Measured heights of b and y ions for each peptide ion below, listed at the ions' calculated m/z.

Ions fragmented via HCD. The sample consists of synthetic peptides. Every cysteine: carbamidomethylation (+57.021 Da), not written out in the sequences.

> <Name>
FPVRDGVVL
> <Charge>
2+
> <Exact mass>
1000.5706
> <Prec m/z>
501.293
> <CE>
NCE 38
|peak_mz|norm. int.|assignment|
|---|---|---|
|132.102|430|y1|
|231.170|200|y2|
|245.128|50|b2|
|336.677|40|b6++|
|386.211|10|b7++|
|427.758|10|y8++|
|500.298|60|b4|
|615.325|60|b5|
|658.388|70|y6|
|672.346|410|b6|
|757.457|270|y7|
|771.415|999|b7|
|854.509|420|y8|
|870.483|160|b8|

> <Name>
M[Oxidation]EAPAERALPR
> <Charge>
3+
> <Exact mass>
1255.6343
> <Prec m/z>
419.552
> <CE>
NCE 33
|peak_mz|norm. int.|assignment|
|---|---|---|
|175.119|80|y1|
|272.172|70|y2|
|277.085|50|b2|
|306.701|80|y5++|
|348.122|30|b3|
|371.222|30|y6++|
|385.256|20|y3|
|406.741|100|y7++|
|455.267|999|y8++|
|456.293|60|y4|
|490.785|480|y9++|
|555.307|190|y10++|
|909.526|10|y8|

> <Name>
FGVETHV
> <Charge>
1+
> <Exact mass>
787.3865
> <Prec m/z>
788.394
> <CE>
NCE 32
|peak_mz|norm. int.|assignment|
|---|---|---|
|205.097|90|b2|
|255.145|999|y2|
|304.166|100|b3|
|356.193|440|y3|
|433.208|70|b4|
|485.235|140|y4|
|534.256|60|b5|
|584.304|80|y5|
|641.325|60|y6|
|671.315|370|b6|

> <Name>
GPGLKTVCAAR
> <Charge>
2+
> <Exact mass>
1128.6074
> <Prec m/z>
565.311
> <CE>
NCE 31
|peak_mz|norm. int.|assignment|
|---|---|---|
|155.081|140|b2|
|175.119|210|y1|
|212.103|410|b3|
|246.156|40|y2|
|317.193|30|y3|
|325.187|260|b4|
|403.221|190|y7++|
|453.282|60|b5|
|459.763|70|y8++|
|477.224|140|y4|
|488.274|80|y9++|
|536.800|270|y10++|
|554.330|30|b6|
|576.292|280|y5|
|653.398|40|b7|
|677.340|999|y6|
|805.435|809|y7|
|813.429|30|b8|
|884.466|30|b9|
|918.519|80|y8|
|975.540|250|y9|

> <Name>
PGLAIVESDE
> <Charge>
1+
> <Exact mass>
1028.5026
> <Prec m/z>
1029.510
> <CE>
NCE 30
|peak_mz|norm. int.|assignment|
|---|---|---|
|155.081|110|b2|
|263.087|20|y2|
|268.166|320|b3|
|339.203|999|b4|
|350.119|40|y3|
|452.287|629|b5|
|551.355|210|b6|
|680.398|120|b7|
|691.314|30|y6|
|767.430|30|b8|
|882.457|80|b9|

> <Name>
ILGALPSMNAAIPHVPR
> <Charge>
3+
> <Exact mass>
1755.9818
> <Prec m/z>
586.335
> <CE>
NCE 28
|peak_mz|norm. int.|assignment|
|---|---|---|
|175.119|20|y1|
|227.175|220|b2|
|272.172|200|y2|
|284.197|110|b3|
|303.180|90|y5++|
|355.234|320|b4|
|371.240|50|y3|
|468.318|60|b5|
|553.300|40|y10++|
|596.816|30|y11++|
|605.352|889|y5|
|645.343|999|y12++|
|701.885|170|y13++|
|718.436|110|y6|
|737.403|10|y14++|
|765.914|230|y15++|
|789.473|140|y7|
|822.456|70|y16++|
|860.510|80|y8|
|974.553|110|y9|
|1039.560|20|b11|
|1105.594|40|y10|
|1192.625|50|y11|
|1289.678|80|y12|

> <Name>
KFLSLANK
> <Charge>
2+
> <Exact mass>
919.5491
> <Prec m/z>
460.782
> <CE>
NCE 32
|peak_mz|norm. int.|assignment|
|---|---|---|
|147.113|400|y1|
|261.156|625|y2|
|276.171|125|b2|
|332.193|425|y3|
|389.255|100|b3|
|445.277|200|y4|
|476.287|75|b4|
|532.309|625|y5|
|589.371|100|b5|
|645.393|974|y6|
|660.408|125|b6|
|774.451|100|b7|
|792.461|999|y7|

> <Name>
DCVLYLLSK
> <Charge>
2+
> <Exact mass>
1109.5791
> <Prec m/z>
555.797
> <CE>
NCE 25
|peak_mz|norm. int.|assignment|
|---|---|---|
|147.113|30|y1|
|234.145|140|y2|
|276.065|749|b2|
|347.229|100|y3|
|375.133|330|b3|
|460.313|130|y4|
|488.217|90|b4|
|498.283|80|y8++|
|623.376|470|y5|
|651.281|40|b5|
|736.460|999|y6|
|764.365|50|b6|
|835.529|879|y7|
|877.449|20|b7|

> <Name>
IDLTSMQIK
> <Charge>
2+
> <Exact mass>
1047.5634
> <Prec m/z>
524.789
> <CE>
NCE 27
|peak_mz|norm. int.|assignment|
|---|---|---|
|147.113|256|y1|
|229.118|743|b2|
|260.197|77|y2|
|342.202|128|b3|
|388.255|26|y3|
|410.733|77|y7++|
|443.250|51|b4|
|519.296|102|y4|
|606.328|589|y5|
|707.376|897|y6|
|820.460|999|y7|
|935.487|871|y8|

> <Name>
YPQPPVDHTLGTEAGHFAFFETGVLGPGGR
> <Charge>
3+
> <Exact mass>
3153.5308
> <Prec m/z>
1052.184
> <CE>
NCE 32
|peak_mz|norm. int.|assignment|
|---|---|---|
|175.119|179|y1|
|261.123|333|b2|
|386.215|295|y4|
|389.182|474|b3|
|443.236|423|y5|
|486.235|102|b4|
|556.320|243|y6|
|655.389|90|y7|
|712.410|154|y8|
|796.404|192|y15++|
|797.383|115|b7|
|813.458|307|y9|
|850.905|295|b16++|
|860.434|115|y17++|
|924.439|218|b17++|
|924.955|192|y18++|
|942.500|474|y10|
|959.958|179|b18++|
|1003.990|128|y20++|
|1033.492|166|b19++|
|1060.532|154|y21++|
|1089.569|666|y11|
|1111.055|128|y22++|
|1179.585|371|y23++|
|1236.637|717|y12|
|1286.633|179|y25++|
|1307.674|833|y13|
|1335.159|269|y26++|
|1383.685|999|y27++|
|1447.715|102|y28++|
|1454.743|602|y14|
|1506.722|90|b14|
|1563.744|179|b15|
|1719.860|166|y17|

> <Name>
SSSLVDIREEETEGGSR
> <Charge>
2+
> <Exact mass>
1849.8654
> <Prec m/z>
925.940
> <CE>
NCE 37
|peak_mz|norm. int.|assignment|
|---|---|---|
|175.071|30|b2|
|175.119|130|y1|
|262.103|90|b3|
|262.151|10|y2|
|375.187|60|b4|
|376.194|210|y4|
|474.256|30|b5|
|505.237|30|y5|
|575.260|40|y10++|
|589.283|30|b6|
|606.284|110|y6|
|623.302|50|b11++|
|631.802|999|y11++|
|689.316|40|y12++|
|735.327|80|y7|
|795.392|10|y14++|
|838.908|10|y15++|
|858.468|30|b8|
|864.369|60|y8|
|993.412|130|y9|
|1116.553|30|b10|
|1245.596|80|b11|
|1475.686|40|b13|

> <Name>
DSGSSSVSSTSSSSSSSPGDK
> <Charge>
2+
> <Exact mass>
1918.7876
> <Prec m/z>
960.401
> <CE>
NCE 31
|peak_mz|norm. int.|assignment|
|---|---|---|
|203.066|70|b2|
|347.120|90|b4|
|416.214|809|y4|
|503.246|190|y5|
|521.184|90|b6|
|590.278|180|y6|
|620.252|70|b7|
|677.310|210|y7|
|764.342|120|y8|
|851.374|170|y9|
|938.406|160|y10|
|1025.438|430|y11|
|1126.486|280|y12|
|1213.518|390|y13|
|1300.550|999|y14|
|1399.618|260|y15|
|1486.650|140|y16|

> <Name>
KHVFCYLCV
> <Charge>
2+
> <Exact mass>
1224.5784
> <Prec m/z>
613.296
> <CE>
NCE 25
|peak_mz|norm. int.|assignment|
|---|---|---|
|118.086|60|y1|
|266.161|80|b2|
|278.117|999|y2|
|365.230|220|b3|
|391.201|120|y3|
|418.200|80|b6++|
|474.742|220|b7++|
|512.298|140|b4|
|554.264|50|y4|
|554.757|699|b8++|
|672.329|100|b5|
|714.295|50|y5|
|835.392|200|b6|
|861.363|90|y6|
|948.476|899|b7|
|960.432|20|y7|
|1108.507|90|b8|